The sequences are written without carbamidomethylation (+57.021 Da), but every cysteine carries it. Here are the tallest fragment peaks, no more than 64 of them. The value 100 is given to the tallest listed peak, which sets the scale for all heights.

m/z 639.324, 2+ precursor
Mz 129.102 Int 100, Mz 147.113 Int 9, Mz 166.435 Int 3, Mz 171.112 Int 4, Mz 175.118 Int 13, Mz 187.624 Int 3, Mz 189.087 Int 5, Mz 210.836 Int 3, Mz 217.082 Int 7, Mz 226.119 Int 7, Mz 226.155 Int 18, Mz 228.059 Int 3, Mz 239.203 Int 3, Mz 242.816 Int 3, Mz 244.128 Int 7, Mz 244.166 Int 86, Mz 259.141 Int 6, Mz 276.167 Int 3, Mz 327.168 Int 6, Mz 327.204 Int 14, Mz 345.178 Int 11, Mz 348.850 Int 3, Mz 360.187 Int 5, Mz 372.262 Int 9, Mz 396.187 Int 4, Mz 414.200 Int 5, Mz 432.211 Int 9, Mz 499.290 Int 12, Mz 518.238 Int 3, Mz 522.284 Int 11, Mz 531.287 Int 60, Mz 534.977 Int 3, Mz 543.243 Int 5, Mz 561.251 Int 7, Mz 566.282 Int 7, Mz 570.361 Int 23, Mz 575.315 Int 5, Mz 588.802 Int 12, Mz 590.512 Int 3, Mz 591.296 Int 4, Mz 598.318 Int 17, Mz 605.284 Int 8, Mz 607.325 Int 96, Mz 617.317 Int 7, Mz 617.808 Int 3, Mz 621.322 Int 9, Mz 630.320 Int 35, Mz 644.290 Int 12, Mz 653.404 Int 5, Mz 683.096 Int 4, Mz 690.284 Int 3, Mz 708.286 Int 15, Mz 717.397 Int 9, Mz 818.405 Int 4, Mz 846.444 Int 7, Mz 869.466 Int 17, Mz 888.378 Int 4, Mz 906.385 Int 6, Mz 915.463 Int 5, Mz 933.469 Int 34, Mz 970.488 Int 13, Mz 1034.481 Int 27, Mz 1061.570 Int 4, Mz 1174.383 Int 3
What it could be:
1) TDKSEM(ox)PTKPK, probability 0.99
Calculated mass: 1276.6333 Da; Taxon: Marchantia polymorpha; Precursor neutral mass: 1276.633 Da; Residues the ladder does not order: P7-T8
Peaks accounted for: y1 = 147.113, y2 = 244.166, y3 = 372.262, y5 = 570.361, y6 = 717.397, y7 = 846.444, y8 = 933.469, y9 = 1061.570, y9 2+ = 531.287, y10 2+ = 588.802, b2 = 217.082, b3 = 345.178, b4 = 432.211, b5 = 561.251, b6 = 708.286, b8 = 906.385, b9 = 1034.481, y1-H2O = 129.102, y2-H2O = 226.155, y8-H2O = 915.463, y9-CH4SO 2+ = 499.290, y9-H2O 2+ = 522.284, b3-H2O = 327.168, b4-H2O = 414.200, b5-H2O = 543.243, b6-CH4SO = 644.290, b6-H2O = 690.284, b8-H2O = 888.378, b9-CH4SO = 970.488, a2 = 189.087, precursor-CH4SO 2+ = 607.325, precursor-H2O 2+ = 630.320, int DK = 244.128, int PTK = 327.204

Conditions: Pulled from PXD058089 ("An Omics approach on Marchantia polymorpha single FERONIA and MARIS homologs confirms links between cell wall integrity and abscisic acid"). The sample was prepared from Marchantia polymorpha. Recorded for this sample: run type: fraction series; material: thallus with rhizoids; pooled conditions: Tak-1, Tak-2, Mpfer-1, Mpmri-1; extract: strong cation exchange fractionation; fraction: SCX fraction 7. The protease here was trypsin. Note that the data were acquired on Q Exactive Plus with HCD fragmentation.